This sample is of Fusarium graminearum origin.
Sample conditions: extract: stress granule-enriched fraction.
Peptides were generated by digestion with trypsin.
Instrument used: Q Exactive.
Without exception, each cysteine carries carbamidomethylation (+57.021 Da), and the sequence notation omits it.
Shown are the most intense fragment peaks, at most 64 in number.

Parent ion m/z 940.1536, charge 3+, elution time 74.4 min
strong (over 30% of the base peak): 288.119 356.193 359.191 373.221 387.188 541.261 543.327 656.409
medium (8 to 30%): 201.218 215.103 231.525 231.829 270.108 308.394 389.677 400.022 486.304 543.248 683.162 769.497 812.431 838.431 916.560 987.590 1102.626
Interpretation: ATDVPTLNDPSILESYDAFLLGIPTR
Probability correct: 0.90
Alternatives: none found
Calculated monoisotopic mass: 2817.4436 Da | Cleavages seen: 10 of 25 | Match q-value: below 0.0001 | Protein: Flavodoxin-like domain-containing protein (FUG_LOCUS580681, A0A4U9F3S7) | Organism: Gibberella zeae | Measured neutral mass: 2817.439 Da | Residues the ladder does not order: A1-D3, P5-Y16, P24-R26
Peak labels:
mz,ion
543.327,y(5)
373.221,y(3)
288.119,b(3)
656.409,y(6)
387.188,b(4)
359.191,a(4)
356.193,y(3)-NH3
541.261,internal PTLND
769.497,y(7)
987.590,y(9)
486.304,y(4)
1102.626,y(10)
916.560,y(8)
270.108,b(3)-H2O
215.103,internal DV